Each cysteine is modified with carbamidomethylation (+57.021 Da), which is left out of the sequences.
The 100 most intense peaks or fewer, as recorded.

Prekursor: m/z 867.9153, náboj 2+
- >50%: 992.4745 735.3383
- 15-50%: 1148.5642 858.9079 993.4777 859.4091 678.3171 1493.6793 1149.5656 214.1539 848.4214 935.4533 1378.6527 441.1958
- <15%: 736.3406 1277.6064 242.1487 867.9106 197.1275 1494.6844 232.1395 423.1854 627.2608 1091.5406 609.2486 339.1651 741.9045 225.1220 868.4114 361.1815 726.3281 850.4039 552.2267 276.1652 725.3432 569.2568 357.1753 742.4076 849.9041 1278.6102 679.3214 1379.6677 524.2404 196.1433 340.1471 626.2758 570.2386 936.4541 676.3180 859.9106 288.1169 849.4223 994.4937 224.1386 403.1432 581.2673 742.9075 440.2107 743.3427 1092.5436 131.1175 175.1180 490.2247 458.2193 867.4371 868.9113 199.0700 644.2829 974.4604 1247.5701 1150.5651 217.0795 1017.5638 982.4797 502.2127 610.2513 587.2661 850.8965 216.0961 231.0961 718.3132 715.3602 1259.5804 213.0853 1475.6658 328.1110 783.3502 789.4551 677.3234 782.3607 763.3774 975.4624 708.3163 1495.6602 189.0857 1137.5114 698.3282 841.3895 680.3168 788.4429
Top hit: QLDTEGVGSLGPGYEGR (confidence 0.99)
Formula: C73H115N21O28; Calculated monoisotopic mass: 1733.8220 Da; Error: -3.5 ppm; Intensity explained: 83%; Bond coverage: 15 of 16
Ion assignments: 175.1180 (y(1)), 189.0857 (internal-DT-CO), 199.0700 (internal-DT-H2O), 213.0853 (internal-TE-H2O), 214.1539 (a(2)), 217.0795 (internal-DT), 224.1386 (b(2)-H2O), 225.1220 (b(2)-NH3), 231.0961 (internal-TE), 232.1395 (y(2)), 242.1487 (b(2)), 288.1169 (internal-TEG), 339.1651 (b(3)-H2O), 340.1471 (b(3)-NH3), 357.1753 (b(3)), 361.1815 (y(3)), 403.1432 (internal-DTEG), 440.2107 (b(4)-H2O), 441.1958 (b(4)-NH3), 458.2193 (b(4)), 524.2404 (y(4)), 569.2568 (b(5)-H2O), 570.2386 (b(5)-NH3), 581.2673 (y(5)), 587.2661 (b(5)), 626.2758 (b(6)-H2O), 627.2608 (b(6)-NH3), 644.2829 (b(6)), 678.3171 (y(6)), 679.3214 (y(6) iso1), 718.3132 (y(7)-NH3), 725.3432 (b(7)-H2O), 726.3281 (b(7)-NH3), 735.3383 (y(7)), 736.3406 (y(7) iso1), 782.3607 (b(8)-H2O), 783.3502 (b(8)-NH3), 848.4214 (y(8)), 849.4223 (y(8) iso1), 858.9079 (precursor-H2O²⁺), 859.4091 (precursor-H2O²⁺ iso1), 859.9106 (precursor-H2O²⁺ iso2), 867.9106 (precursor²⁺), 868.4114 (precursor²⁺ iso1), 868.9113 (precursor²⁺ iso2), 935.4533 (y(9)), 936.4541 (y(9) iso1), 974.4604 (y(10)-H2O), 975.4624 (y(10)-H2O iso1), 982.4797 (b(10)-H2O), 992.4745 (y(10)), 993.4777 (y(10) iso1), 1091.5406 (y(11)), 1092.5436 (y(11) iso1), 1148.5642 (y(12)), 1149.5656 (y(12) iso1), 1150.5651 (y(12) iso2), 1277.6064 (y(13)), 1278.6102 (y(13) iso1), 1378.6527 (y(14)), 1379.6677 (y(14) iso1), 1475.6658 (y(15)-H2O), 1493.6793 (y(15)), 1494.6844 (y(15) iso1)

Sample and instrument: Sample: Homo sapiens. The fragmentation method was HCD.